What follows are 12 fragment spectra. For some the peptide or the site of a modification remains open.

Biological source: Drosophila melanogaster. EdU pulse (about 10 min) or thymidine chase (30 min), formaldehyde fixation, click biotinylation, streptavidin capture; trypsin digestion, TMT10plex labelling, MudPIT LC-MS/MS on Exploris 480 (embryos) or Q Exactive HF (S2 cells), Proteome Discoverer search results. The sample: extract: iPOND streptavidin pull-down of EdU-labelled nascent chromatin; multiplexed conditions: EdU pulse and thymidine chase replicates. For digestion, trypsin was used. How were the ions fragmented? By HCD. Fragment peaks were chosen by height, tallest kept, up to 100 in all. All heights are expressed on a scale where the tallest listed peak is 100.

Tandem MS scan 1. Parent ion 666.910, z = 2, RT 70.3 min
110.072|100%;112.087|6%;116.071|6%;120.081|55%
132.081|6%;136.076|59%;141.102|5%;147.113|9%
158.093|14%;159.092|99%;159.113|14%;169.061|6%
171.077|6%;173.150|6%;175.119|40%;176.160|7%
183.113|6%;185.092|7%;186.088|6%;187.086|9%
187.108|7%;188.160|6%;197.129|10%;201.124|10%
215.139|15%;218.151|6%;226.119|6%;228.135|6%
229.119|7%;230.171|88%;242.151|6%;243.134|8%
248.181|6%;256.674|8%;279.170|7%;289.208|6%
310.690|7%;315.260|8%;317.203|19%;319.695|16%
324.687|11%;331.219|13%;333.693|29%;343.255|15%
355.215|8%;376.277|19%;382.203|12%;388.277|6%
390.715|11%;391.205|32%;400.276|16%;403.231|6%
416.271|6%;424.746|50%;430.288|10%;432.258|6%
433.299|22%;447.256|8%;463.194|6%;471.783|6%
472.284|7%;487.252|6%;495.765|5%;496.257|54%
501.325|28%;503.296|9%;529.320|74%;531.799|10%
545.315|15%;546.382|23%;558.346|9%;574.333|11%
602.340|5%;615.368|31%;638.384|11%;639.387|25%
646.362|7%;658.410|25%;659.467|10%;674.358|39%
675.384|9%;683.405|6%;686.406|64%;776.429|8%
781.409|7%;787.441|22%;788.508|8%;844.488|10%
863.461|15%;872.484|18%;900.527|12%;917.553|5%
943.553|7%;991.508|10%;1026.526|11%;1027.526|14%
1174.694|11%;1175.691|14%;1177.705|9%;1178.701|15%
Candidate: (+229.16)-SVEEIVAK(+229.16) - 35% or (+229.16)-SVEEVIAK(+229.16) - 25% or something else - 40%
The peaks leave doubt about the order of one residue pair.
Observed mass: 1331.805 Da
Peaks accounted for, taking the likeliest candidate:
230.171,cleaved tag
674.358,b4+
546.382,y3+
787.441,b5+
317.203,b1+
376.277,y1+
545.315,b3+
900.527,y6-NH3+
659.467,y4+
430.288,y2-NH3+
788.508,y5+
646.362,a4+
388.277,a2+
416.271,b2+
289.208,a1+
917.553,y6+

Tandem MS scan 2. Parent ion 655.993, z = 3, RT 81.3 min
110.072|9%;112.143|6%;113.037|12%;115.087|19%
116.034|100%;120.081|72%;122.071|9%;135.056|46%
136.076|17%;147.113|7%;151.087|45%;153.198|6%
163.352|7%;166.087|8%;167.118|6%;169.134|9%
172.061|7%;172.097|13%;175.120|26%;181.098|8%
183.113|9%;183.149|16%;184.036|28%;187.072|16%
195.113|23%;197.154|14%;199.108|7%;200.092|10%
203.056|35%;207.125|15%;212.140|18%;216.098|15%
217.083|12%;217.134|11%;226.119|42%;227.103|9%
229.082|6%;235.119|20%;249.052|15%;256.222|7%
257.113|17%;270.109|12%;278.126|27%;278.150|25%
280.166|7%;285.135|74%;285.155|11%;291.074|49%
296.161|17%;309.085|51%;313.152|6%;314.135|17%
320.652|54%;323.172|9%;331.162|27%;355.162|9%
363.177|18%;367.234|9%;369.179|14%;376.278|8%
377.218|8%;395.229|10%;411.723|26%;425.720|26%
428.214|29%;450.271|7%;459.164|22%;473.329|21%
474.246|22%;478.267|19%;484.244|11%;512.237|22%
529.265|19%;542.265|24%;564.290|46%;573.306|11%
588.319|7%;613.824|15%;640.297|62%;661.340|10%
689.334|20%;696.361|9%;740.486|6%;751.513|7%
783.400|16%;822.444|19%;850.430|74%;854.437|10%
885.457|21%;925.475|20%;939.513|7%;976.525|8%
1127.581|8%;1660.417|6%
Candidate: none found
Observed mass: 1964.957 Da

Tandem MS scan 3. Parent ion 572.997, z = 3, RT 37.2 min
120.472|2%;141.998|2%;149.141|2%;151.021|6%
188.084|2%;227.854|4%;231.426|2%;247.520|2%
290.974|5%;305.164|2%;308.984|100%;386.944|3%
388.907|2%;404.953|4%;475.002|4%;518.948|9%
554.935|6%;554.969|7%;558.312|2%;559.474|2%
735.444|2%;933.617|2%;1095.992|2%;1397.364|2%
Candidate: no confident match
Observed mass: 1715.969 Da

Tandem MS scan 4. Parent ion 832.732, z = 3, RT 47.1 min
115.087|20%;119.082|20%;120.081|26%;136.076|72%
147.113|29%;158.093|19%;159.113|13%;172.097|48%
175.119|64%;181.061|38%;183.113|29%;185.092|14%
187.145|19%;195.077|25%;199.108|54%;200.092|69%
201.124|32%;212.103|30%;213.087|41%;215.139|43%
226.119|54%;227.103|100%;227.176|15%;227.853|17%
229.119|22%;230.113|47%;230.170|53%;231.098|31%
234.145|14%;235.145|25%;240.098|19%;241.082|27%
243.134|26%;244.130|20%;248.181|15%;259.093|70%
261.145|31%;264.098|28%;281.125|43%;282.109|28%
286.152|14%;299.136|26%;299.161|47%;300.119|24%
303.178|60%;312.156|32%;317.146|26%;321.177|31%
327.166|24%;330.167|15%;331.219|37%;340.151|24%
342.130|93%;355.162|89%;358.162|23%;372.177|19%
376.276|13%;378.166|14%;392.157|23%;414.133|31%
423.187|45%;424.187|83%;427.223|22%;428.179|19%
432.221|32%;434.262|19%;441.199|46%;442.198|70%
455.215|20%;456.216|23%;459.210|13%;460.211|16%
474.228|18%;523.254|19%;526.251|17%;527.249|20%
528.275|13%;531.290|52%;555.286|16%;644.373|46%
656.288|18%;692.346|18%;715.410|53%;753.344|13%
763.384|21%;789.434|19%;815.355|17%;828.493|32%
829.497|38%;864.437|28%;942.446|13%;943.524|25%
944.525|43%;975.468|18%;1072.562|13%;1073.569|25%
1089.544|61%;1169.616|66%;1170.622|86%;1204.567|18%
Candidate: unassigned
Observed mass: 2495.174 Da

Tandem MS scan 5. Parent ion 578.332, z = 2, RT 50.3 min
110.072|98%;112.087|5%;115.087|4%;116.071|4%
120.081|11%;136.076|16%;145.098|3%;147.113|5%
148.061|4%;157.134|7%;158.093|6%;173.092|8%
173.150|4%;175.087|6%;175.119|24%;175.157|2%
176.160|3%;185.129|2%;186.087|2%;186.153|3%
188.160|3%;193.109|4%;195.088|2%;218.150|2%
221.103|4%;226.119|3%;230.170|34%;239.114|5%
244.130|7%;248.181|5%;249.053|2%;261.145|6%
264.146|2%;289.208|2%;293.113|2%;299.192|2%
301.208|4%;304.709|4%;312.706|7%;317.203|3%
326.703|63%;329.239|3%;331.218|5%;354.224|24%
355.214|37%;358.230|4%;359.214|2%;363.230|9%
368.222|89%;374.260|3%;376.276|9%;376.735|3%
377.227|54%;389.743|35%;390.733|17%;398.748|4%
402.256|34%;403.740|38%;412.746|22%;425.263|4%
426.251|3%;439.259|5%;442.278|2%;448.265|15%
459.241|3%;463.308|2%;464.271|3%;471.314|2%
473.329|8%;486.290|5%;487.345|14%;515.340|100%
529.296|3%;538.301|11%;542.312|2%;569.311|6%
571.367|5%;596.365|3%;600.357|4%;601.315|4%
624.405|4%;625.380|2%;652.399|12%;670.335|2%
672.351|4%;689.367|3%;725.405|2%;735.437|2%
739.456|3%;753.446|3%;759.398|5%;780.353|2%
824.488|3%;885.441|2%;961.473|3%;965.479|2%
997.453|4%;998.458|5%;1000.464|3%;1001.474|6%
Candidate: no confident match
Observed mass: 1154.649 Da

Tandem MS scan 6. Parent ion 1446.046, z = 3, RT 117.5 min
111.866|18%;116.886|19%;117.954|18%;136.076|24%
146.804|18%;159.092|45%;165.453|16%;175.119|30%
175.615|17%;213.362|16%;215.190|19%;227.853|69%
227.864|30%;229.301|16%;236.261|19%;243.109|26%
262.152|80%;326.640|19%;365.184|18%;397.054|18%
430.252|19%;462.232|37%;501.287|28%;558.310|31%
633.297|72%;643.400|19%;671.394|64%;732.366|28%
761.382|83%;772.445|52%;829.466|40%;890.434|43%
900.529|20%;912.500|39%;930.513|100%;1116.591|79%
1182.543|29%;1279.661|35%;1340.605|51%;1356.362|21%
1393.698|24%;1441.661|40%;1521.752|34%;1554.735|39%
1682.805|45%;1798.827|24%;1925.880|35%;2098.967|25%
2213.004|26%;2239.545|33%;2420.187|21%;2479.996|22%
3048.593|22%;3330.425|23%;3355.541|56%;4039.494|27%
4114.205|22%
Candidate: none found
Observed mass: 4335.116 Da

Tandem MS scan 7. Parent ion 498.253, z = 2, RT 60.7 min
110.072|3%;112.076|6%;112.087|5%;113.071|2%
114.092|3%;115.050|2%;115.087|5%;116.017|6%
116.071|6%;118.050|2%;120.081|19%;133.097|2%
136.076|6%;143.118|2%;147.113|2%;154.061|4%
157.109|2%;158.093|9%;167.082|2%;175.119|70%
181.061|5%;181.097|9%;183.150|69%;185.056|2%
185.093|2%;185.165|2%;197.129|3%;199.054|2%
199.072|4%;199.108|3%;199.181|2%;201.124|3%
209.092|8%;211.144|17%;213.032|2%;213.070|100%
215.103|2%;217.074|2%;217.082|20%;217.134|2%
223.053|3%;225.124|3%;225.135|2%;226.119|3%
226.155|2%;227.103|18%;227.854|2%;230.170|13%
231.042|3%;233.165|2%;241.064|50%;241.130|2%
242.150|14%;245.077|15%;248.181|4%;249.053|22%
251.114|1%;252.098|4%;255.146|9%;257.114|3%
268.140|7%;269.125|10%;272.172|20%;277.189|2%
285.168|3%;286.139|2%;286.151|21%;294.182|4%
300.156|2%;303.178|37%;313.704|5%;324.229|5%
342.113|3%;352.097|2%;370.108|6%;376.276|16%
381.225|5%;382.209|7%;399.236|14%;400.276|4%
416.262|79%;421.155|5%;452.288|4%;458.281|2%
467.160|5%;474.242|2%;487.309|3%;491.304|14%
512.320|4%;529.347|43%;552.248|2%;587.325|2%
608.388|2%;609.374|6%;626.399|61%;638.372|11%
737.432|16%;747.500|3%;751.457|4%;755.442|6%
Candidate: (+42.01)-M(+15.99)NYLIQR - 40% or something else - 60%
Observed mass: 994.491 Da
Peaks accounted for:
416.262,y3+
175.119,y1+
529.347,y4+
303.178,y2+
286.151,y2-NH3+
399.236,y3-NH3+
158.093,y1-NH3+
136.076,Imm-Y
112.087,Imm-R-NH3
467.160,b3+
512.320,y4-NH3+
285.168,y2-H2O+
157.109,y1-H2O+

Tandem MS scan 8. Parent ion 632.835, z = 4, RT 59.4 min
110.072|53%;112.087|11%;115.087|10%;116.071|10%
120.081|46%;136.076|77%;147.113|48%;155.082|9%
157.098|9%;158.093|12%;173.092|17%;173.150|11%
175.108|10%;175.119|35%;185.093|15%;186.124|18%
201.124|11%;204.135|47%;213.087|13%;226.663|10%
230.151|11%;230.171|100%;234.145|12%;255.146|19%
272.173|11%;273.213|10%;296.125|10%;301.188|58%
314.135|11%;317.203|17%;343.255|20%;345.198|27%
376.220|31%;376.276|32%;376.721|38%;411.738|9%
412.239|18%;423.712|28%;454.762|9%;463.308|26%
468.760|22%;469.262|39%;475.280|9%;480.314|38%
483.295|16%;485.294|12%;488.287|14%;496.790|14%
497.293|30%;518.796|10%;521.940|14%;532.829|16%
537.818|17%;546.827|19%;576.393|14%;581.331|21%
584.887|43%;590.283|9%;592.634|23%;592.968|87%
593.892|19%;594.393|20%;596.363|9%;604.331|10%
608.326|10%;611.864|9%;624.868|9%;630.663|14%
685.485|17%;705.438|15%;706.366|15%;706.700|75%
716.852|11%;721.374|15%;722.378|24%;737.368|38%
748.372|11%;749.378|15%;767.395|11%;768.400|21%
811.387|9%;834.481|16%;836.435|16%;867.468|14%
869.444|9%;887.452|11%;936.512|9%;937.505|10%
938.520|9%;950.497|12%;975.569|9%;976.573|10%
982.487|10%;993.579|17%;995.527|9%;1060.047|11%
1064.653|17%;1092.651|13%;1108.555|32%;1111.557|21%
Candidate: unidentified
Observed mass: 2527.311 Da

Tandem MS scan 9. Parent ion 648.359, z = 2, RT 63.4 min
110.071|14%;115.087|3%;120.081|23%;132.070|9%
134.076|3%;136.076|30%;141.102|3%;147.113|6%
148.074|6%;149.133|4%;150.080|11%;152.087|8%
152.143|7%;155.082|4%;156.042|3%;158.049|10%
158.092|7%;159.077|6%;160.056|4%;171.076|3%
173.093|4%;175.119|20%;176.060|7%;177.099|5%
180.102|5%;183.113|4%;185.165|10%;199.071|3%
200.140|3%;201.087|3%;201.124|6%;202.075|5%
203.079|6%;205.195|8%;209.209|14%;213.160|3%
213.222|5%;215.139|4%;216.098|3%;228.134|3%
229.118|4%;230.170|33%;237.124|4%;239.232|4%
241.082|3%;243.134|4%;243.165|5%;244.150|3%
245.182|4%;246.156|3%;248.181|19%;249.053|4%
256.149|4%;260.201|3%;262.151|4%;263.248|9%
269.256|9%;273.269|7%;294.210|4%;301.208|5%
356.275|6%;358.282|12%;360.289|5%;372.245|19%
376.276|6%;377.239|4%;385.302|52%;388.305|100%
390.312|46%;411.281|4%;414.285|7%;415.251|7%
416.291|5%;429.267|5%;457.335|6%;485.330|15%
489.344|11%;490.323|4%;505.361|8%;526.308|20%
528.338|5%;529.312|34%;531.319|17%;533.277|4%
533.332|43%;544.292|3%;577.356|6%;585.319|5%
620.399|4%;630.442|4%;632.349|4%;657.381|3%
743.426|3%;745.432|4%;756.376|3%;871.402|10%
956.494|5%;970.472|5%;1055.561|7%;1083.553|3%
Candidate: unassigned
Observed mass: 1294.703 Da

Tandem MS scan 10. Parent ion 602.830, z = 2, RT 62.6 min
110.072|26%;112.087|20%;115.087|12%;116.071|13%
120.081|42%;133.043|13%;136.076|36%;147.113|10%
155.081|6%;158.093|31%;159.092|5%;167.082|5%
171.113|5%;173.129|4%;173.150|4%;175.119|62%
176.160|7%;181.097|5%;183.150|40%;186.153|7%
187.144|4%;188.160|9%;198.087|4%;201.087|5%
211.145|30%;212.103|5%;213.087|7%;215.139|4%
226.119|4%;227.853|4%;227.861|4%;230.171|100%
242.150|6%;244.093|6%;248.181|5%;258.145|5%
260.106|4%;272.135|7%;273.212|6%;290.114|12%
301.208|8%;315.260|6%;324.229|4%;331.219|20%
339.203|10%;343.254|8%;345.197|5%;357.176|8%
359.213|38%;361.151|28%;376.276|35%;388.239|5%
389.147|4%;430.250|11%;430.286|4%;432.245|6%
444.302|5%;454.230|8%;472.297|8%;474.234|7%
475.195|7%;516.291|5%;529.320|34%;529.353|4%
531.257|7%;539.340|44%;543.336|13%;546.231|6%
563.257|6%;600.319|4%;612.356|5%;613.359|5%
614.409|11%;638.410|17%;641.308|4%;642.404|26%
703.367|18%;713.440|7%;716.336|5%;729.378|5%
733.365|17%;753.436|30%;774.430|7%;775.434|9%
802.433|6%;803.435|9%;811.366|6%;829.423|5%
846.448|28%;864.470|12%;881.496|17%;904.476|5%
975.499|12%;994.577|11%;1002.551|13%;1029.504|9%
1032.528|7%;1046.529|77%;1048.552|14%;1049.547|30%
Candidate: (+229.16)-ELIGC(+57.02)VER - 55% or something else - 45%
Observed mass: 1203.645 Da
Peaks accounted for:
230.171,cleaved tag
175.119,y1+
359.213,b1+
158.093,y1-NH3+
846.448,y7+
642.404,b4+
112.087,Imm-R-NH3
331.219,a1+
733.365,y6+
133.043,Imm-C(cam)
614.409,a4+
472.297,b2+
802.433,b5+
546.231,y4-NH3+
563.257,y4+
444.302,a2+
716.336,y6-NH3+
829.423,y7-NH3+

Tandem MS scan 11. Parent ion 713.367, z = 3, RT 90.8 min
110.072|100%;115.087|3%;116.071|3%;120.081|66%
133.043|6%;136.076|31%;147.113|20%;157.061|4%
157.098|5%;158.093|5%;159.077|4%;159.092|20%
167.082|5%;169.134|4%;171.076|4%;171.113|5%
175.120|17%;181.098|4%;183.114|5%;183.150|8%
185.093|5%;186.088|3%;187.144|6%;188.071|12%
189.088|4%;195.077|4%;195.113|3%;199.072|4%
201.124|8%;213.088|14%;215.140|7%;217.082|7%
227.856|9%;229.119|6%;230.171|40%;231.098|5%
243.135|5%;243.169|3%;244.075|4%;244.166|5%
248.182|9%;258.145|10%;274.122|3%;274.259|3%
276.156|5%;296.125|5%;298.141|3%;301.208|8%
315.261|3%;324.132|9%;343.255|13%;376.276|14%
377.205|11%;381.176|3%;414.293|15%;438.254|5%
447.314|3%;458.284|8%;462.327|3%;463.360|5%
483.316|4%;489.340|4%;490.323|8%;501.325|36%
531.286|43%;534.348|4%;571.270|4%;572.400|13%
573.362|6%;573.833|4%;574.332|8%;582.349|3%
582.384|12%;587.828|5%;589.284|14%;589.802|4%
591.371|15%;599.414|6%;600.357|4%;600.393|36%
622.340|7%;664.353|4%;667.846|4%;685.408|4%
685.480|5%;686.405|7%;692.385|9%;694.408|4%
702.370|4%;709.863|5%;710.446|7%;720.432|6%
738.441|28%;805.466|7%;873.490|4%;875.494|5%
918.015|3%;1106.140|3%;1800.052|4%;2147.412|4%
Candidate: not identified
Observed mass: 2137.079 Da

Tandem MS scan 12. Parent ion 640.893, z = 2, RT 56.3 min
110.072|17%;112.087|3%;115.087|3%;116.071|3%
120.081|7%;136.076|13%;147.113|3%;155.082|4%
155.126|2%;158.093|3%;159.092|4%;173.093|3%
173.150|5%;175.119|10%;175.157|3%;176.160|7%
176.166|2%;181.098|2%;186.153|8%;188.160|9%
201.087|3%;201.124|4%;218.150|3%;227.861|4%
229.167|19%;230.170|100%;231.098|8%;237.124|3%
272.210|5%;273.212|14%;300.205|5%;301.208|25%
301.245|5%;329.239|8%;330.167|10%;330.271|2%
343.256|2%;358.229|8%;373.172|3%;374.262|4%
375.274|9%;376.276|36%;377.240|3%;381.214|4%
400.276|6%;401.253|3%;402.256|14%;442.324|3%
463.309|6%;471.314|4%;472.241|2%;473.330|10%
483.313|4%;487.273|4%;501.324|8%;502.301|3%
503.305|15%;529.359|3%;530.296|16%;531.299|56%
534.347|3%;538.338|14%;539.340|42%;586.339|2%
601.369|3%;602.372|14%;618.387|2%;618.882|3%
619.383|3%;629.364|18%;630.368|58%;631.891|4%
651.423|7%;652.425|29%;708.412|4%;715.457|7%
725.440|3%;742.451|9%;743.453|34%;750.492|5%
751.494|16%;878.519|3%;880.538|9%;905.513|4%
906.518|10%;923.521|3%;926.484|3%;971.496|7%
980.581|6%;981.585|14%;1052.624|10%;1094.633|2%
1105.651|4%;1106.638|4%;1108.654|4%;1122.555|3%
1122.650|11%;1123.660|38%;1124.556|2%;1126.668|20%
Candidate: (+229.16)-ALGDRYK(+229.16) - 30% or (+229.16)-AGIDYK(+229.16)R - 10% or something else - 60%
The evidence is split between these peptides.
Observed mass: 1279.771 Da
Peaks accounted for, taking the likeliest candidate:
230.170,cleaved tag
539.340,y2+
376.276,y1+
301.208,b1+
273.212,a1+
136.076,Imm-Y
742.451,b5+
980.581,y6+
631.891,prec-H2O++
905.513,b6+
471.314,b3+
112.087,Imm-R-NH3
586.339,b4+